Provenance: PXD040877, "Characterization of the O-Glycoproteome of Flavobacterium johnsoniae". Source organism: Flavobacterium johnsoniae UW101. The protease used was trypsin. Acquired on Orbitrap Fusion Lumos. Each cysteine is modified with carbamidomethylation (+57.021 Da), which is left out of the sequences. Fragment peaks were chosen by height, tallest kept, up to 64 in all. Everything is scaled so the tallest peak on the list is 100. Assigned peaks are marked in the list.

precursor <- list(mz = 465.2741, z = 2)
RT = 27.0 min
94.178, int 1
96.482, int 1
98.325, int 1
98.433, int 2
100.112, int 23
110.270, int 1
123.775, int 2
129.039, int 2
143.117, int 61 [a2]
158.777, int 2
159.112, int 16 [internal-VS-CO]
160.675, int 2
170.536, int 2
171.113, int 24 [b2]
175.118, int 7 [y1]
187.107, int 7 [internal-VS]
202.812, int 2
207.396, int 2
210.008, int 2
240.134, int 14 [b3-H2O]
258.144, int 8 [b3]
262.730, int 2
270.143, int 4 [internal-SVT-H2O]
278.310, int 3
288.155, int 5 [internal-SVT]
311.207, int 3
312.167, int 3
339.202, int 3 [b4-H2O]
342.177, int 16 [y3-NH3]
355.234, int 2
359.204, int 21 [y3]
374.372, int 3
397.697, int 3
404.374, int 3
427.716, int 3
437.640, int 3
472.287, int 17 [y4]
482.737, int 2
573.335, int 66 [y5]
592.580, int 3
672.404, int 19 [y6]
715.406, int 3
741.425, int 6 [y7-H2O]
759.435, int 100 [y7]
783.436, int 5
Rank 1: AVSVTLPSR
Assignment confidence: 99%
Modified residues: none; Error: -0.6 ppm; Explained intensity: 82%; Backbone bonds with an ion: 6 of 8; Species: Flavobacterium johnsoniae; Precursor neutral mass: 928.534 Da